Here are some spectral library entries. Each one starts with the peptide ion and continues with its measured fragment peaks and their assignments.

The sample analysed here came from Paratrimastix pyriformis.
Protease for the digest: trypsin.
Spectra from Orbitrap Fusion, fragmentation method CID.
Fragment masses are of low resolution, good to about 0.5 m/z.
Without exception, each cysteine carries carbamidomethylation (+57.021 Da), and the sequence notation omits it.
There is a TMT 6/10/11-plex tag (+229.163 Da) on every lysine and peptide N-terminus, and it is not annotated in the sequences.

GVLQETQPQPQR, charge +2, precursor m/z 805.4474
259.27	51	a1
287.28	190	b1
340.02	75	?
358.25	305	a2
383.20	251	y3-NH3
386.29	423	b2
400.24	266	y3
471.40	61	a3
499.38	316	b3
591.31	86	?
599.28	63	?
608.22	127	?
625.30	832	y5
626.35	69	y5 M+1
627.39	409	b4
674.34	49	?
728.20	98	?
736.31	72	?
741.30	96	?
746.30	59	?
753.42	220	y6
756.60	765	b5
759.72	56	?
773.21	92	?
774.56	62	?
783.23	287	?
784.15	122	?
787.67	81	?
796.50	558	precursor-H2O++
797.29	180	?
797.98	67	?
839.30	51	?
854.46	594	y7
855.50	94	y7 M+1
857.54	258	b6
874.42	69	?
939.68	46	?
957.52	67	a7
967.63	261	b7-H2O
983.56	370	y8
984.97	67	?
985.63	999	b7
1070.84	50	?
1082.37	54	?
1093.36	84	?
1094.54	142	y9-NH3
1099.79	52	?
1111.64	560	y9
1182.76	113	a9
1193.83	66	b9-NH3
1210.79	730	b9
1211.83	103	b9 M+1
1224.73	619	y10
1225.60	52	y10 M+1
1323.88	143	y11
1380.85	162	?
1434.86	83	?
1435.90	160	b11
1438.94	60	?
1451.90	418	?
1452.85	407	?
1453.85	113	?
1454.87	125	?
1455.96	357	?
Chance of being right: 0.99